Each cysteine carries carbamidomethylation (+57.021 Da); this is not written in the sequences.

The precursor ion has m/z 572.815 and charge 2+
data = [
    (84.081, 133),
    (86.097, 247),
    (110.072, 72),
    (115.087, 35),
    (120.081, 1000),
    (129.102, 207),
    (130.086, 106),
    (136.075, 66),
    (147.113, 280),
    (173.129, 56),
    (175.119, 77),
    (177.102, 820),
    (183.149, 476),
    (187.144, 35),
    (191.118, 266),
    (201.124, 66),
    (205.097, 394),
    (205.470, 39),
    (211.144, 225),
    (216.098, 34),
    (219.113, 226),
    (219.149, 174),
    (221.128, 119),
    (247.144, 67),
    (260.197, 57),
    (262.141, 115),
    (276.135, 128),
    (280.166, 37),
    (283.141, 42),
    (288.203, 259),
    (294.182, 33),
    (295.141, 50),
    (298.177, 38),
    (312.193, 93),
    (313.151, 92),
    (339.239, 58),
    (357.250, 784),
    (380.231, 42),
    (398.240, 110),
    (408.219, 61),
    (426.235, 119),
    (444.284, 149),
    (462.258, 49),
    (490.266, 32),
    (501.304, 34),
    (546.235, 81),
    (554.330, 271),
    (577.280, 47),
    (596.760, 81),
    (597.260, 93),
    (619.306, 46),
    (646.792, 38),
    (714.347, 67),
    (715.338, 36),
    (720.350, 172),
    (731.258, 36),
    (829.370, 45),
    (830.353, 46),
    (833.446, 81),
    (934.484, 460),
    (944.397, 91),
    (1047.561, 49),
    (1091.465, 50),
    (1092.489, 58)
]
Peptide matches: {"PITITESDIR": 0.99}
PTMs: none; Molecular formula: C49H85N13O18; Monoisotopic mass: 1143.6136 Da; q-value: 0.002; Protein: RNA-binding protein 5 (RBM5, P52756); Protein's organism: Homo sapiens; Precursor neutral mass: 1143.615 Da; Specificity: one end was not made by the enzyme; Order not fixed by the main ion series: S7-D8
Ions assigned: 175.119 y1 +R | 288.203 y2 +I | 490.266 y4 +SD | 619.306 y5 +E | 720.350 y6 +T | 833.446 y7 +I | 934.484 y8 +T | 1047.561 y9 +I | 211.144 b2 +PI | 312.193 b3 +T | 408.219 y7-H2O 2+ | 294.182 b3-H2O | 183.149 a2 | 86.097 immonium L/I

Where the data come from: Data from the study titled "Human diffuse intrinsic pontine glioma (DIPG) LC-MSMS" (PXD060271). Sampled organism(s): Homo sapiens. The enzyme used for digestion was trypsin. Fragmentation was carried out by HCD, with Q Exactive HF as the instrument.